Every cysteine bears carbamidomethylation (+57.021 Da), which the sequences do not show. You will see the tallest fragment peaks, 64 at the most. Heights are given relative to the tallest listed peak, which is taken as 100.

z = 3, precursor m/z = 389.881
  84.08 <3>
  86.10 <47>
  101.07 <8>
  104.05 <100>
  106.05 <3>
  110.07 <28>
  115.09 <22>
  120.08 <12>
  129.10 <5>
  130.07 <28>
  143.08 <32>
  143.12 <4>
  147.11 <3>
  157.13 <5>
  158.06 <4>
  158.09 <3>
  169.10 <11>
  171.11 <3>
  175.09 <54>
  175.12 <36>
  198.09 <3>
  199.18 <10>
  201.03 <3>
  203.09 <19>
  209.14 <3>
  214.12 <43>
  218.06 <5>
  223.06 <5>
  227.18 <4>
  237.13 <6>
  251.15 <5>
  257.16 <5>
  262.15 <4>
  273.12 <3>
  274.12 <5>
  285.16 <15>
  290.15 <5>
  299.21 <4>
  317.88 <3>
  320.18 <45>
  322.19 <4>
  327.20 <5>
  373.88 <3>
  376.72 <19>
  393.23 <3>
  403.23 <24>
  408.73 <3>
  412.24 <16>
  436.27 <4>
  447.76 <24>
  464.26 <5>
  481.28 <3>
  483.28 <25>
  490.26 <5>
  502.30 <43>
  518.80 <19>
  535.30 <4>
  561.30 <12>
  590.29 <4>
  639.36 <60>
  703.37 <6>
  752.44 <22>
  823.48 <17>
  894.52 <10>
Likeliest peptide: MAAAALHVLDR, confident
Modifications: none | Elemental formula: C50H86N16O14S | Theoretical neutral mass: 1166.6230 Da | Share of listed intensity explained: 81% | Bond coverage: 10 of 10 | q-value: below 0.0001 | Source protein: Carbamoyltransferase HypF homolog (hypF1, P45805) | Taxon: Cupriavidus necator | Measured neutral mass: 1166.621 Da
Peak identities:
  84.08 <3> [?]
  86.10 <47> [imm L/I]
  101.07 <8> [?]
  104.05 <100> [imm M]
  106.05 <3> [?]
  110.07 <28> [imm H]
  115.09 <22> [internal-AA-CO]
  120.08 <12> [?]
  129.10 <5> [?]
  130.07 <28> [?]
  143.08 <32> [internal-AA]
  143.12 <4> [?]
  147.11 <3> [?]
  157.13 <5> [?]
  158.06 <4> [?]
  158.09 <3> [y1-NH3]
  169.10 <11> [?]
  171.11 <3> [?]
  175.09 <54> [a2]
  175.12 <36> [y1]
  198.09 <3> [?]
  199.18 <10> [?]
  201.03 <3> [?]
  203.09 <19> [b2]
  209.14 <3> [internal-HV-CO]
  214.12 <43> [internal-AAA]
  218.06 <5> [?]
  223.06 <5> [?]
  227.18 <4> [?]
  237.13 <6> [internal-HV]
  251.15 <5> [internal-LH]
  257.16 <5> [?]
  262.15 <4> [?]
  273.12 <3> [y2-NH3]
  274.12 <5> [b3]
  285.16 <15> [internal-AAAA]
  290.15 <5> [y2]
  299.21 <4> [?]
  317.88 <3> [?]
  320.18 <45> [y5^2]
  322.19 <4> [internal-ALH]
  327.20 <5> [internal-AAAL]
  373.88 <3> [?]
  376.72 <19> [y6^2]
  393.23 <3> [internal-AALH]
  403.23 <24> [y3]
  408.73 <3> [?]
  412.24 <16> [y7^2]
  436.27 <4> [?]
  447.76 <24> [y8^2]
  464.26 <5> [?]
  481.28 <3> [?]
  483.28 <25> [y9^2]
  490.26 <5> [?]
  502.30 <43> [y4]
  518.80 <19> [y10^2]
  535.30 <4> [?]
  561.30 <12> [?]
  590.29 <4> [?]
  639.36 <60> [y5]
  703.37 <6> [?]
  752.44 <22> [y6]
  823.48 <17> [y7]
  894.52 <10> [y8]

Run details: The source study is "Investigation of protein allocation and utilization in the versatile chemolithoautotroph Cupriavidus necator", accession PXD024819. Organism(s): Cupriavidus necator H16. The sample: strain: H16 (DSM 428); genome: GCA_000009285.2; material: whole cells; setting: chemostat steady state; medium: minimal medium, ammonium limitation (fructose carbon source); dilution rate: 0.25 per hour. Protease used: trypsin. Instrument: Q Exactive HF; fragmentation: HCD.